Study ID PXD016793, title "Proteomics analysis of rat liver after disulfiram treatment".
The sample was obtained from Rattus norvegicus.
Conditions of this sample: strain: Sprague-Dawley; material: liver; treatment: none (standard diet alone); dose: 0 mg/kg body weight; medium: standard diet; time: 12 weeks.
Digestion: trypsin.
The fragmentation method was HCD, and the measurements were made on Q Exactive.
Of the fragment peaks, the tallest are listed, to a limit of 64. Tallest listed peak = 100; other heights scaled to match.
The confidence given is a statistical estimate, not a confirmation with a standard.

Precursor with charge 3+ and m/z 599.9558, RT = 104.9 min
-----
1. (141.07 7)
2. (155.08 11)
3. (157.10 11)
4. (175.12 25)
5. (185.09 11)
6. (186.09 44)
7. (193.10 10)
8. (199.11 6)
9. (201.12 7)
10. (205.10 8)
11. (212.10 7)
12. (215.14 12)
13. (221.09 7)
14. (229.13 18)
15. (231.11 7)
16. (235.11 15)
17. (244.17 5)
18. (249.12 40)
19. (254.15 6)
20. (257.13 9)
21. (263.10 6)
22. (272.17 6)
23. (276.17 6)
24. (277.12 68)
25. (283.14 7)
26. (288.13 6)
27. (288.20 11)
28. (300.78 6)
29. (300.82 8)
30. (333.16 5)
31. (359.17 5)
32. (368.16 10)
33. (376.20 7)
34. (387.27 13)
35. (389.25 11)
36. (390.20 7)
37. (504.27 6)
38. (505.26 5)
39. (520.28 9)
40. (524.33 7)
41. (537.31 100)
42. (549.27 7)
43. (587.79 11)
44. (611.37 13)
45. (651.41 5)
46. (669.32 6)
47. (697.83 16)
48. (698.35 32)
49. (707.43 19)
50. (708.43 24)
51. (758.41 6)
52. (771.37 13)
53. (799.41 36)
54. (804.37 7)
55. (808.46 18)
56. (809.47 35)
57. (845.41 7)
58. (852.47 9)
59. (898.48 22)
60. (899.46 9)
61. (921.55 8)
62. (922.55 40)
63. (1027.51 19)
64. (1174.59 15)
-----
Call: GAGAFGYFEVTH(cam)DITR (0.90)
PTMs: carbamidomethylation on H12
Molecular formula: C81H116N22O25
Calculated monoisotopic mass: 1796.8482 Da
Precursor error: -1.5 ppm
Explained intensity: 33%
Bond coverage: 13 of 15
Observed mass: 1796.846 Da
Stretches of unproven order: G1-G3
Ions assigned:
y1 175.12
b3 186.09
a4 229.13
b4 257.13
y2 276.17
int GAFG 333.16
int FGY 368.16
y3 389.25
y4 504.27
y8-H2O^2+ 505.26
y9^2+ 587.79
y10^2+ 669.32
y11^2+ 697.83
y5 698.35
y12^2+ 771.37
y6 799.41
y7 898.48
y8 1027.51
y9 1174.59